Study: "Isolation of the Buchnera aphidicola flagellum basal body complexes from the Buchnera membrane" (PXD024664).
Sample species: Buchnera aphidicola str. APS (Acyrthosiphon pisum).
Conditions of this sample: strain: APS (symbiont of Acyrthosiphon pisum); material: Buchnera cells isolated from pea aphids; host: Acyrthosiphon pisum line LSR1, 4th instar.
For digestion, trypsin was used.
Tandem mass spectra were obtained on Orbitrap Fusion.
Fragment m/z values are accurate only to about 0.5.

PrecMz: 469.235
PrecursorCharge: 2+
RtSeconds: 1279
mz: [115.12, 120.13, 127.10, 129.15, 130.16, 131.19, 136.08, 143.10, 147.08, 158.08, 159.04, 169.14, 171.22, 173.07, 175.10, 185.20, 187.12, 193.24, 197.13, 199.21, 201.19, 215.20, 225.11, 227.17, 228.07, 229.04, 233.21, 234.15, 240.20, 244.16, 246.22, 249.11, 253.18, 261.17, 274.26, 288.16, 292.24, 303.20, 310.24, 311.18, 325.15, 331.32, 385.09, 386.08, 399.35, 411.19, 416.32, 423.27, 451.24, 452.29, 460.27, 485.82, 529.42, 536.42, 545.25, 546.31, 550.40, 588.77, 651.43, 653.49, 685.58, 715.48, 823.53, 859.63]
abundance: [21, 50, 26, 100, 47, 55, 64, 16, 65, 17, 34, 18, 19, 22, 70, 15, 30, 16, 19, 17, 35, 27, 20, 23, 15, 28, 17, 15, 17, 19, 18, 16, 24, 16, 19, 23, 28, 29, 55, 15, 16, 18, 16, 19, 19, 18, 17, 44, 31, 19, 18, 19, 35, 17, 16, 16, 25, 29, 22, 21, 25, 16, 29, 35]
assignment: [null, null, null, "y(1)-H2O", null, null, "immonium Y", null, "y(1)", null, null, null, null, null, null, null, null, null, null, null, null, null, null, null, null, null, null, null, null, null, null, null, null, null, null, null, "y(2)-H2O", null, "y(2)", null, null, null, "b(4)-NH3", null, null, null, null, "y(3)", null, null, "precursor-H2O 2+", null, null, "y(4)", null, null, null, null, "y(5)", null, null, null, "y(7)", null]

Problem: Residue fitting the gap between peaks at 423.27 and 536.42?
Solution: Gap: 113.15 | Match: leucine or isoleucine (L/I) | Residue mass: 113.08

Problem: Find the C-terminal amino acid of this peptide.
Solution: Lysine (K)

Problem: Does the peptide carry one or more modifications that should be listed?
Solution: No.

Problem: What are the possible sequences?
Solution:
#1 NGDDILYK [99%]

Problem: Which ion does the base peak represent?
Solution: The ion y(1)-H2O gives the peak at m/z 129.15; it corresponds to the last residue (K), charge 1+ after loss of water.

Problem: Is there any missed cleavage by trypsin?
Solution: The peptide contains none.

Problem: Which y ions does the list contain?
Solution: y1, y2, y3, y4, y5 and y7.

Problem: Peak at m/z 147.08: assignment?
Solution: m/z: 147.08 | Ion: y(1) | Description: the last residue (K), charge 1+